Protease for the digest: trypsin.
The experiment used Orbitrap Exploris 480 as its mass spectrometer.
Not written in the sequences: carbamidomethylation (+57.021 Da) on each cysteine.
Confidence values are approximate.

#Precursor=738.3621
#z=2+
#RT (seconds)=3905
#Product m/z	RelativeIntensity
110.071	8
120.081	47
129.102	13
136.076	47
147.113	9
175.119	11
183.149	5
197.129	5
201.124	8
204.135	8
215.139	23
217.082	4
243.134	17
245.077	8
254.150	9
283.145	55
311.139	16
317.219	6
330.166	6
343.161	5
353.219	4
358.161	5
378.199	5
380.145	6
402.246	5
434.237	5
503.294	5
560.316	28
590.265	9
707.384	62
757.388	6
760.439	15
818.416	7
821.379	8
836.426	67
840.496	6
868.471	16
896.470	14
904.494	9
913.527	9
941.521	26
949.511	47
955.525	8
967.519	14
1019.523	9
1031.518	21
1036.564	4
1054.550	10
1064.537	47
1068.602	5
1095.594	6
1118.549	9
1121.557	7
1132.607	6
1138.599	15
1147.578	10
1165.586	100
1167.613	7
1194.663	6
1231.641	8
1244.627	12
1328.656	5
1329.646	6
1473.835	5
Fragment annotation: y1 175.119, y4 402.246, y5 503.294, y6 560.316, y7 707.384, y8 836.426, y9 949.511, y10 1064.537, y11 1165.586, y12 1328.656, b2 311.139, y8-H2O 818.416, y11-H2O 1147.578, a2 283.145, internal-LE-CO 215.139, internal-TD 217.082, internal-LE 243.134, internal-TDL 330.166, internal-DLE 358.161, internal-YTD 380.145, immonium F 120.081, immonium Y 136.076
Proposed sequence: FYTDLEFGTGGLR
Probability: 0.99
Also possible: none
Explained intensity: 62% | Bonds covered: 10 of 12 | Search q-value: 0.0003 | Order taken from the database: G10-L12